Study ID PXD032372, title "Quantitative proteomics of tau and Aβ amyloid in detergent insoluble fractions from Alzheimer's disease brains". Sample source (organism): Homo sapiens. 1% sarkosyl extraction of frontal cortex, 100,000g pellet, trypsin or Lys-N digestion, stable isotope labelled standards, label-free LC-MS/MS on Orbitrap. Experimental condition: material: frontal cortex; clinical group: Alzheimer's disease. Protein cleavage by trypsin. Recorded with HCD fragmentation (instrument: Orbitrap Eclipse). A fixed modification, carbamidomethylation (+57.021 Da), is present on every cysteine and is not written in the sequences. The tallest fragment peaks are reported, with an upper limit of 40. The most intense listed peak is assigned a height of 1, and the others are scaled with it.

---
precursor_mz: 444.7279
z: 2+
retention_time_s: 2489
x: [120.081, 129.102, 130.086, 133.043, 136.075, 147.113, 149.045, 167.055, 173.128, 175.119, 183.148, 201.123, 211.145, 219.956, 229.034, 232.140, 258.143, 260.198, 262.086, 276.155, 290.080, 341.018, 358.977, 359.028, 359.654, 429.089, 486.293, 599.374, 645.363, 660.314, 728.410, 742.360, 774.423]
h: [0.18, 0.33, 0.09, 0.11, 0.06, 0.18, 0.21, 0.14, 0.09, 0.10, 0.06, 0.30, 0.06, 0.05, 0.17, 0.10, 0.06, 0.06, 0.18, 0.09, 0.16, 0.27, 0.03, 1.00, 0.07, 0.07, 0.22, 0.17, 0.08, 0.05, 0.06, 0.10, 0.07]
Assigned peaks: 147.113 -> y1 | 276.155 -> y2 | 486.293 -> y4 | 599.374 -> y5 | 290.080 -> b2 | 129.102 -> y1-H2O | 130.086 -> y1-NH3 | 258.143 -> y2-H2O | 133.043 -> a1 | 262.086 -> a2
Plausible peptides:
1. CELPLEK (prob. 99%)
Theoretical neutral mass: 887.4423 Da
Mass error: -1.1 ppm
Matched intensity: 32%
Bonds covered: 4 of 6
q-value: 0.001
Protein: Rho guanine nucleotide exchange factor TIAM2 (TIAM2, Q8IVF5)